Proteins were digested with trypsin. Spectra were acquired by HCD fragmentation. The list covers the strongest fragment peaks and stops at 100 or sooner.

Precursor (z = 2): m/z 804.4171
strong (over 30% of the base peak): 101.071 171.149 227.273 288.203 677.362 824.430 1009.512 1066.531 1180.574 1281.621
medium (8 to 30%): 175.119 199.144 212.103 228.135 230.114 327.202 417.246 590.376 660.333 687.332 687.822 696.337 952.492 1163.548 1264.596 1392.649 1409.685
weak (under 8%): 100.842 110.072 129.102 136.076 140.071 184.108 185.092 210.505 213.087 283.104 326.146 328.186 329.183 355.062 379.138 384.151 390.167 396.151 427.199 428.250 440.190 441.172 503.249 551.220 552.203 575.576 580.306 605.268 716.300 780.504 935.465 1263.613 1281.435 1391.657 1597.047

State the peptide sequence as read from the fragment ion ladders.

From precursor m/z 804.4171 and charge 2+, the neutral mass comes to 1606.820 Da.

y ladder, starting at 19.018 for water plus a proton, read from the C-terminus:
y1 175.119: +156.101 = R
y2 288.203: +113.084 = L/I
y3 417.246: +129.043 = E
y4 580.306: +163.060 = Y
y5 677.362: +97.056 = P
y6 824.430: +147.068 = F
y7 952.492: +128.062 = Q
y8 1009.512: +57.020 = G
y9 1066.531: +57.019 = G
y10 1180.574: +114.043 = N
y11 1281.621: +101.047 = T
y12 1409.685: +128.064 = Q
Taking the last y ion from MH+ leaves 198.14 = possibly V + V

b series, read from the N-terminus, beginning at a proton (1.007):
b2 199.144: +198.137 = possibly V + V
b3 327.202: +128.058 = Q
b4 428.250: +101.048 = T

Combined: [gap 198.137]QTNGGQFPYELR. These steps give only the mass of each gap. Any L could be I.

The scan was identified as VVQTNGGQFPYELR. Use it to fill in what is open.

VV accounts for the 198.137 gap (calc. 198.137).
Calculated mass 1606.810 Da; observed 1606.820 Da.

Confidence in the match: 99%
Annotation: 677.362: y5, 1281.621: y11, 1180.574: y10, 1066.531: y9, 171.149: a2, 824.430: y6, 101.071: imm(Q), 1009.512: y8, 288.203: y2, 199.144: b2, 175.119: y1, 1409.685: y12, 1392.649: y12-NH3, 327.202: b3, 696.337: y12-H2O++, 952.492: y7, 230.114: int(QT), 1264.596: y11-NH3, 212.103: int(QT-H2O), 1163.548: y10-NH3, 660.333: y5-NH3, 228.135: int(VQ), 417.246: y3, 390.167: int(PYE), 580.306: y4, 935.465: y7-NH3, 428.250: b4, 1263.613: y11-H2O, 329.183: int(VQT), 136.076: imm(Y), 503.249: int(PYEL)